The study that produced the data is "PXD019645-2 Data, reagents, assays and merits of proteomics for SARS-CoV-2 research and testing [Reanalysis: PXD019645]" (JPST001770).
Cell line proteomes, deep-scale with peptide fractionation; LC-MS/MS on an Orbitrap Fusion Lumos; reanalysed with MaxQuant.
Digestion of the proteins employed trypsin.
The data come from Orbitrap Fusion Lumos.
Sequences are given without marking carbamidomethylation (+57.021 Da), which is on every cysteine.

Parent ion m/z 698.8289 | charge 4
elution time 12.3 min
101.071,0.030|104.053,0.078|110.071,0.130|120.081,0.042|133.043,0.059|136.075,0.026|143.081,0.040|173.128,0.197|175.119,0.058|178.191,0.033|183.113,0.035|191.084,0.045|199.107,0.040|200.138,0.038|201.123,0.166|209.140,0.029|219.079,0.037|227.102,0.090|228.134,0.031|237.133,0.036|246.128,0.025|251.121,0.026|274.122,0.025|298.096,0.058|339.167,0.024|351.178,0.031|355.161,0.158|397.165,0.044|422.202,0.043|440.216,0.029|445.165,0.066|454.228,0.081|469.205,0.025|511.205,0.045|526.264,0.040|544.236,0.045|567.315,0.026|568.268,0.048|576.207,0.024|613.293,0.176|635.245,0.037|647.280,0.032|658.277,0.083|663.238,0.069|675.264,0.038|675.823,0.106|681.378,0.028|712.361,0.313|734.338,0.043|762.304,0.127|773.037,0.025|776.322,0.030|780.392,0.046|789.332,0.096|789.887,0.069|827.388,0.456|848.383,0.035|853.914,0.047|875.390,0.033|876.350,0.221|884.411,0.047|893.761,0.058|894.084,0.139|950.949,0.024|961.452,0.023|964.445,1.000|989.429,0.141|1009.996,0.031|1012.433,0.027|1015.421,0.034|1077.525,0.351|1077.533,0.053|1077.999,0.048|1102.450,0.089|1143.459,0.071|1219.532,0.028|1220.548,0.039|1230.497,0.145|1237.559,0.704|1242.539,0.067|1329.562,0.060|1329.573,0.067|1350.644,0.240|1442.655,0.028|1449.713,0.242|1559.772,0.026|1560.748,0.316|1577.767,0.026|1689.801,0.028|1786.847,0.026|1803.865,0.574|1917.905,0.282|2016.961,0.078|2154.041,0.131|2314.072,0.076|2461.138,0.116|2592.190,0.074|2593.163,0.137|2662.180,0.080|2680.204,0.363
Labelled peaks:
| m/z | ion |
|---|---|
| 101.071 | immonium Q |
| 104.053 | immonium M |
| 110.071 | immonium H |
| 120.081 | immonium F |
| 133.043 | immonium C(cam) |
| 136.075 | immonium Y |
| 173.128 | a2 |
| 175.119 | y1 |
| 183.113 | b2-H2O |
| 191.084 | int(SM-CO) |
| 199.107 | int(PE-CO) |
| 200.138 | int(QV-CO) |
| 201.123 | b2 |
| 209.140 | int(HV-CO) |
| 219.079 | int(SM) |
| 227.102 | int(PE) |
| 228.134 | int(QV) |
| 237.133 | int(HV) |
| 246.128 | int(IC-CO) |
| 274.122 | int(IC) |
| 298.096 | int(CH) |
| 351.178 | int(HVN) |
| 355.161 | int(PEQ) |
| 397.165 | int(CHV) |
| 422.202 | y3-NH3 |
| 440.216 | int(VNPE) |
| 445.165 | int(FCH) |
| 454.228 | int(PEQV) |
| 469.205 | int(NPEQ) |
| 511.205 | int(CHVN) |
| 526.264 | y4 |
| 544.236 | int(FCHV) |
| 567.315 | int(PEQVI) |
| 576.207 | int(MFCH) |
| 613.293 | y5 |
| 675.823 | y11²⁺ |
| 712.361 | y6 |
| 776.322 | b6 |
| 780.392 | y13-H2O²⁺ |
| 827.388 | y7 |
| 853.914 | y14²⁺ |
| 875.390 | b7 |
| 950.949 | y16-NH3²⁺ |
| 964.445 | y8 |
| 989.429 | b8 |
| 1077.525 | y18²⁺ |
| 1077.533 | y9 |
| 1237.559 | y10 |
| 1350.644 | y11 |
| 1442.655 | b12 |
| 1449.713 | y12 |
| 1559.772 | y13-H2O |
| 1560.748 | y13-NH3 |
| 1577.767 | y13 |
| 1689.801 | y14-NH3 |
| 1786.847 | y15-NH3 |
| 1803.865 | y15 |
| 1917.905 | y16 |
| 2016.961 | y17 |
| 2154.041 | y18 |
| 2314.072 | y19 |
| 2461.138 | y20 |
| 2592.190 | y21 |
| 2662.180 | y22-NH3 |
Assignment: ISMFCHVNPEQVICIHDVSSTYR
Estimated confidence: secure, 99%
Modified residues: only the fixed ones
Share of listed intensity explained: 75%
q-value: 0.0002
Observed mass: 2791.286 Da
Residues whose order the peaks leave open: I1-S2, S20-Y22